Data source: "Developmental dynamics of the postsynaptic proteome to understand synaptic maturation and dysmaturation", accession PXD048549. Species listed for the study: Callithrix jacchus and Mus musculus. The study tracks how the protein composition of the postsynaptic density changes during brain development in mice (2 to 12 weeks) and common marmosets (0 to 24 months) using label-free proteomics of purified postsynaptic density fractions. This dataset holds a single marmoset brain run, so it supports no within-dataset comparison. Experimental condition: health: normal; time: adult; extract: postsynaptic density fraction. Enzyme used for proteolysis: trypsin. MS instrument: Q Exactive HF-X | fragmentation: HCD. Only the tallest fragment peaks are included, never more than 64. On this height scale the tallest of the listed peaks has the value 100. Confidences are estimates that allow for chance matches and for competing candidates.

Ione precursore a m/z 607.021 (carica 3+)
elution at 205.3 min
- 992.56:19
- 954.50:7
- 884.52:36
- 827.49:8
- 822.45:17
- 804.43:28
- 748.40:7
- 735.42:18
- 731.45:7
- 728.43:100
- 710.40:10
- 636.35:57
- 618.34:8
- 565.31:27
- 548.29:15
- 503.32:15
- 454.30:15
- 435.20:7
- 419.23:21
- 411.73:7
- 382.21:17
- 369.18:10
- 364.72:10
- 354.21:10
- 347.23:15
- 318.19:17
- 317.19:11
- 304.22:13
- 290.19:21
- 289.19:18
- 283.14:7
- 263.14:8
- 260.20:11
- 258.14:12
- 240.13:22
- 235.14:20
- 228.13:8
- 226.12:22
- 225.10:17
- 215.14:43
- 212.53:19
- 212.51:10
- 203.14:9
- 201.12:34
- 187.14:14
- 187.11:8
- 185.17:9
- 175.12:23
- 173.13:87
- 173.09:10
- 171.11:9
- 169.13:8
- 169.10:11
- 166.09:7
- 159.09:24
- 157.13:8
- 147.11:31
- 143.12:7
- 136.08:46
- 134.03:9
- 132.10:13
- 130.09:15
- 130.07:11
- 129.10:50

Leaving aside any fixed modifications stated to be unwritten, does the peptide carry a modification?
No, none to report.

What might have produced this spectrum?
HSVLGAAVSIGVPQGVSLK (secure, 99%)

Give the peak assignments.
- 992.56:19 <b11>
- 954.50:7 <none>
- 884.52:36 <y9>
- 827.49:8 <y8>
- 822.45:17 <b9>
- 804.43:28 <b9-H2O>
- 748.40:7 <none>
- 735.42:18 <b8>
- 731.45:7 <none>
- 728.43:100 <y7>
- 710.40:10 <none>
- 636.35:57 <b7>
- 618.34:8 <b7-H2O>
- 565.31:27 <b6>
- 548.29:15 <none>
- 503.32:15 <y5>
- 454.30:15 <none>
- 435.20:7 <none>
- 419.23:21 <b4-H2O>
- 411.73:7 <b9^2+>
- 382.21:17 <int. GVPQ>
- 369.18:10 <none>
- 364.72:10 <y7^2+>
- 354.21:10 <none>
- 347.23:15 <y3>
- 318.19:17 <none>
- 317.19:11 <none>
- 304.22:13 <none>
- 290.19:21 <none>
- 289.19:18 <none>
- 283.14:7 <int. PQG>
- 263.14:8 <none>
- 260.20:11 <y2>
- 258.14:12 <int. AVS>
- 240.13:22 <int. AVS-H2O>
- 235.14:20 <none>
- 228.13:8 <none>
- 226.12:22 <int. PQ>
- 225.10:17 <b2>
- 215.14:43 <y4-NH3^2+>
- 212.53:19 <none>
- 212.51:10 <none>
- 203.14:9 <none>
- 201.12:34 <int. SI>
- 187.14:14 <none>
- 187.11:8 <int. SV>
- 185.17:9 <none>
- 175.12:23 <none>
- 173.13:87 <int. SI-CO>
- 173.09:10 <none>
- 171.11:9 <int. LG>
- 169.13:8 <none>
- 169.10:11 <int. SV-H2O>
- 166.09:7 <none>
- 159.09:24 <none>
- 157.13:8 <none>
- 147.11:31 <y1>
- 143.12:7 <int. LG-CO>
- 136.08:46 <none>
- 134.03:9 <none>
- 132.10:13 <none>
- 130.09:15 <y1-NH3>
- 130.07:11 <none>
- 129.10:50 <y1-H2O>

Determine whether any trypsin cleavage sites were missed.
It has none.

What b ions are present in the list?
b2, b6, b7, b8, b9 and b11.

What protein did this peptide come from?
DnaJ homolog subfamily C member 11 (Dnajc11, Q5U458, Mus musculus), residues 346 to 364; number of other genes with the same peptide: 1.

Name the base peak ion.
Assignment for m/z 728.43: y7, i.e. the last 7 residues (PQGVSLK), charge 1+.